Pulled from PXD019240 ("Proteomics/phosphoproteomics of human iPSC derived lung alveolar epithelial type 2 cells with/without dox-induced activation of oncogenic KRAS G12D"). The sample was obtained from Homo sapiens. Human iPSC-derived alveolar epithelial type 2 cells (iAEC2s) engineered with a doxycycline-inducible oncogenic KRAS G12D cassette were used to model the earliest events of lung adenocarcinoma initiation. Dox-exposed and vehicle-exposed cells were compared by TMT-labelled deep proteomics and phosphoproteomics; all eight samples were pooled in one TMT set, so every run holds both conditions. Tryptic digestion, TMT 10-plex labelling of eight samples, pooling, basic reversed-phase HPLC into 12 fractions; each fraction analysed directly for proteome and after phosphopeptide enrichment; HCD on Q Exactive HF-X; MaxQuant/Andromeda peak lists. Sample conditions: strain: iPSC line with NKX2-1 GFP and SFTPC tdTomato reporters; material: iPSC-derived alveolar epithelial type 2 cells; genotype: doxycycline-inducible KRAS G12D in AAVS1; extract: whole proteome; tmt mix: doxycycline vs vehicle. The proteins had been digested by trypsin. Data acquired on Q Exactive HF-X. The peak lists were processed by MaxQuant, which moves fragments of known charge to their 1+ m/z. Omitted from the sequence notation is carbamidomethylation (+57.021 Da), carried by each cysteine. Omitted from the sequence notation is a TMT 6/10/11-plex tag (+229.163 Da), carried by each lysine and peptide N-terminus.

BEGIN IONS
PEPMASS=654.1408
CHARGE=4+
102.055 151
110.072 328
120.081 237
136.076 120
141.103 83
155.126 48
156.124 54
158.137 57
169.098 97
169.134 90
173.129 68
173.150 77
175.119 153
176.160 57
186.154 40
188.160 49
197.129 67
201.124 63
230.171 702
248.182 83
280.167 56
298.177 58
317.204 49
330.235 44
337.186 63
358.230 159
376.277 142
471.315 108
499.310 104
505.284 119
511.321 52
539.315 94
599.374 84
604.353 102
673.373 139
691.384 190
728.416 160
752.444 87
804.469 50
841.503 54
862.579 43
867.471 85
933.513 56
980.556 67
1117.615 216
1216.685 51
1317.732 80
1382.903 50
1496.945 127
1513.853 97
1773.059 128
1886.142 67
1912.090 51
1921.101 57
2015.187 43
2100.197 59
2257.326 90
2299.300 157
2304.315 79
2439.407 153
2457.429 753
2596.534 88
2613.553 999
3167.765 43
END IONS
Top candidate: QLQEIFENYKKEK
Reliability: very high
Other contenders: none
Mods: only the fixed ones | Matched intensity: 44% | From protein: Nucleoprotein TPR (TPR, P12270) | Position in protein: 674-686 | Organism: Homo sapiens | Precursor neutral mass: 2612.534 Da
Fragment annotation: 2613.553 -> precursor; 230.171 -> tag ion; 120.081 -> imm. F; 1117.615 -> b7; 728.416 -> b4; 358.230 -> b1; 102.055 -> imm. E; 376.277 -> y1; 1773.059 -> y8; 1496.945 -> y6; 136.076 -> imm. Y; 471.315 -> b2; 599.374 -> b3; 1886.142 -> y9; 841.503 -> b5; 1382.903 -> y5; 330.235 -> a1; 862.579 -> y3; 2015.187 -> y10